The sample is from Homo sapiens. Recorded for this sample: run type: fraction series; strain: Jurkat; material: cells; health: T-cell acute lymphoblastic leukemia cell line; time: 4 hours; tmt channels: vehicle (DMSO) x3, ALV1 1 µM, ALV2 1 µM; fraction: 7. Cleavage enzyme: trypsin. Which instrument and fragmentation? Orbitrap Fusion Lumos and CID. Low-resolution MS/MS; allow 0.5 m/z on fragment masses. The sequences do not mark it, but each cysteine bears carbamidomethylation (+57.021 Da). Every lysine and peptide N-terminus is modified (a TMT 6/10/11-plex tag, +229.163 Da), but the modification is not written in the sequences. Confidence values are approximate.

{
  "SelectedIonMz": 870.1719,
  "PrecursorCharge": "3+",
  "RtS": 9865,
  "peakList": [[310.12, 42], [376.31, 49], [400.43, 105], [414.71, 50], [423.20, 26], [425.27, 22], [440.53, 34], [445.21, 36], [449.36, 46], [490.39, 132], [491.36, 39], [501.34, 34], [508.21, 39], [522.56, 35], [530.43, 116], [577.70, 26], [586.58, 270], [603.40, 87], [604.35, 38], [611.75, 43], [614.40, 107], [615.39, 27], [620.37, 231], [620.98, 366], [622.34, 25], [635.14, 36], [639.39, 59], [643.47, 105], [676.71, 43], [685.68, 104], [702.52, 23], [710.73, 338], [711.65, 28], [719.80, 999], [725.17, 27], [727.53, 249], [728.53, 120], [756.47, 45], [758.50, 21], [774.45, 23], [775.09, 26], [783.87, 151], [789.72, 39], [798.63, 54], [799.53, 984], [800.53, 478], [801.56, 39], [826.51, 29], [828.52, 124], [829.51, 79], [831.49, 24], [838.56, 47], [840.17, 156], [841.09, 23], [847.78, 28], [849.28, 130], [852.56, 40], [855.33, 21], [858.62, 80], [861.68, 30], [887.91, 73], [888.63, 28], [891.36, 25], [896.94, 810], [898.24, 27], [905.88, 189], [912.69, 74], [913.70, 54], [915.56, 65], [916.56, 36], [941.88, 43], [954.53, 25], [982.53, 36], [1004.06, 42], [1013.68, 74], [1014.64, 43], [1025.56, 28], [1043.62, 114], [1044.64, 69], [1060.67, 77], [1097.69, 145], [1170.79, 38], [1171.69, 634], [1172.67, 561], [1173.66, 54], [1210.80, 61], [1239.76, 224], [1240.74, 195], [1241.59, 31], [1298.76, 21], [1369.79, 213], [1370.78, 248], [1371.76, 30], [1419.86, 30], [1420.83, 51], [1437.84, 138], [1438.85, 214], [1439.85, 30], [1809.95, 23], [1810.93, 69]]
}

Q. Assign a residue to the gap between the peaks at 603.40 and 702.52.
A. The gap amounts to 99.12; the matching residue is valine (V) at residue mass 99.07.

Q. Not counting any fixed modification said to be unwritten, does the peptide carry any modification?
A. No, none.

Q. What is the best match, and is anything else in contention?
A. AEALITSQQPTPETLPVINK
Confidence in the match: 99%

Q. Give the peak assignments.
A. 376.31 (y1) | 490.39 (y2) | 603.40 (y3) | 702.52 (y4) | 799.53 (y5) | 400.43 (y5^2+) | 912.69 (y6) | 1013.68 (y7) | 1239.76 (y9) | 620.37 (y9^2+) | 1437.84 (y11) | 719.80 (y11^2+) | 783.87 (y12^2+) | 501.34 (b3) | 614.40 (b4) | 727.53 (b5) | 828.52 (b6) | 915.56 (b7) | 1043.62 (b8) | 1171.69 (b9) | 1369.79 (b11) | 685.68 (b11^2+) | 798.63 (b13^2+) | 849.28 (b14^2+) | 1809.95 (b15) | 905.88 (b15^2+) | 1419.86 (y11-18) | 1420.83 (y11-17) | 710.73 (y11-18^2+) | 1025.56 (b8-18) | 840.17 (b14-18^2+) | 1438.85 (a12) | 491.36 (y2 M+1) | 604.35 (y3 M+1) | 615.39 (b4 M+1) | 728.53 (b5 M+1) | 800.53 (y5 M+1) | 829.51 (b6 M+1) | 913.70 (y6 M+1) | 916.56 (b7 M+1) | 1014.64 (y7 M+1) | 1044.64 (b8 M+1) | 1172.67 (b9 M+1) | 1240.74 (y9 M+1)

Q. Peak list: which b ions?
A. b3, b4, b5, b6, b7, b8, b9, b11, b13, b14 and b15.

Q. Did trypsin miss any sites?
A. Count: 0.

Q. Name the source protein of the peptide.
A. Enhancer of polycomb homolog 2 (EPC2, Q52LR7), residues 343 to 362.

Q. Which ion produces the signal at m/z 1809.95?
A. m/z 1809.95, ion b15, the first 15 residues (AEALITSQQPTPETL), charge 1+.